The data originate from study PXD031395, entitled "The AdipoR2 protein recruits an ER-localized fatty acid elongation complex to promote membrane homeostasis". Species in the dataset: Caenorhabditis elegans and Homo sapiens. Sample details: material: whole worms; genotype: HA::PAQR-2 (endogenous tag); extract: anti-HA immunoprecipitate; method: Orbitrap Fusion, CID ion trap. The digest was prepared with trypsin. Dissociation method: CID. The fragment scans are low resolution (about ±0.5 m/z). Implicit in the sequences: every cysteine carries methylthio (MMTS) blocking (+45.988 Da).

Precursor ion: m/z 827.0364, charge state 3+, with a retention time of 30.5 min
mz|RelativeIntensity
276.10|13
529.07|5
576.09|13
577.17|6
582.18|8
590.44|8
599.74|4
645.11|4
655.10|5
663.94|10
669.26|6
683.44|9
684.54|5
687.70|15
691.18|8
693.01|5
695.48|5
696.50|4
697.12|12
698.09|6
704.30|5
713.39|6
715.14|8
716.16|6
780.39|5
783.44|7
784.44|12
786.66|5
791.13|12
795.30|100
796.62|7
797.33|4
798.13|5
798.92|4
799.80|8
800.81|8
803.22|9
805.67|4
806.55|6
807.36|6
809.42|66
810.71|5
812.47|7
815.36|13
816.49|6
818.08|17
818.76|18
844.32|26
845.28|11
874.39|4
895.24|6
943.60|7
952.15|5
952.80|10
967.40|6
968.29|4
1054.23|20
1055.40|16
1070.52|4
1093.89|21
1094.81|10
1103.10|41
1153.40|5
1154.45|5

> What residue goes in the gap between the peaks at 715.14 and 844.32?
It works out to 129.18, which fits glutamate (E) (residue mass 129.04).

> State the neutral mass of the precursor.
A neutral mass of 2478.087 Da follows from (m/z − 1.00728) × 3.

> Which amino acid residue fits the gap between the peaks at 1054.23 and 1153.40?
The match is valine (V): gap 99.17, residue mass 99.07.

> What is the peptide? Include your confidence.
ENREGEEPKQEVSFEDGQDTR, 99%

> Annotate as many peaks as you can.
{"y2": 276.10, "y5": 576.09, "y6": 691.18, "y9": 1054.23, "y10": 1153.40, "y14^2+": 818.76, "b4": 529.07, "b6": 715.14, "b7": 844.32, "b11^2+": 663.94, "b12^2+": 713.39, "b16^2+": 952.80, "y7-17": 803.22, "y14-18^2+": 809.42, "b19-17^2+ or b19-18^2+": 1093.89, "b7 isotope": 845.28, "y9 isotope": 1055.40}

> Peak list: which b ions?
b4, b6, b7, b11, b12 and b16.

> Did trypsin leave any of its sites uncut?
Number missed: 2, directly after R3 and K9.